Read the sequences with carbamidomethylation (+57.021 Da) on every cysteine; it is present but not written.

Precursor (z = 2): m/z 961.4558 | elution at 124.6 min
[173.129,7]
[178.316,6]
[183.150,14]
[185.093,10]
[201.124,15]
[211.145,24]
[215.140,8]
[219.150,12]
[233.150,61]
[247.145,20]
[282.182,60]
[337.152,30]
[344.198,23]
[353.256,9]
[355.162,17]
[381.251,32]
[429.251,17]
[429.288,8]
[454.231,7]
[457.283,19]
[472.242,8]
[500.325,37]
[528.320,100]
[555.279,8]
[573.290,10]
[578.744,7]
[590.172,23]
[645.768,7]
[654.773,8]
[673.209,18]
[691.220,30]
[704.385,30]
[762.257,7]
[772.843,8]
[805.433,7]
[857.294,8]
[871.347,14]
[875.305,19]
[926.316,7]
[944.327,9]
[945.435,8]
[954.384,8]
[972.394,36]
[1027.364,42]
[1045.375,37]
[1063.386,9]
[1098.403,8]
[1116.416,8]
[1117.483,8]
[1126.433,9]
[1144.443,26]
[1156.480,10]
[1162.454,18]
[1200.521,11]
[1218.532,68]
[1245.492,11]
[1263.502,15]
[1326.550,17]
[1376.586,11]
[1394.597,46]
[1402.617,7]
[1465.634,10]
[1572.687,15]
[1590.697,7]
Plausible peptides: {"VFPLAPCCGDTPSSTVTL": "very strong"}
Molecular formula: C83H132N20O28S2; Calculated mass: 1920.8961 Da; Error: +0.5 ppm; Matched intensity: 55%; Measured neutral mass: 1920.897 Da; Order not shown by the fragments: V1-F2, P6-C8, G9-D10, P12-S13, S14-T15, T17-L18
Assigned peaks:
528.320  b5
1218.532  b11
233.150  y2
282.182  int PLA
1394.597  y13
500.325  a5
704.385  y7
691.220  int PCCGDT
344.198  b3
590.172  int PCCGD
247.145  b2
457.283  b4
429.251  int FPLA
1572.687  b15-H2O
219.150  a2
1200.521  b11-H2O
1376.586  y13-H2O
573.290  int PSSTVT
1465.634  y14
945.435  b8
472.242  int PSSTV
1117.483  b10
429.288  a4
215.140  y2-H2O
1590.697  b15
1402.617  b13
805.433  y8

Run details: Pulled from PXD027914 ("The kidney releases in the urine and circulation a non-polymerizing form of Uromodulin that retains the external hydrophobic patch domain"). The sample was prepared from Homo sapiens. Conditions of this sample: method: Orbitrap Fusion Lumos, chymotrypsin digest, EThcD. For digestion, chymotrypsin was used. The technique used to fragment the peptides was HCD.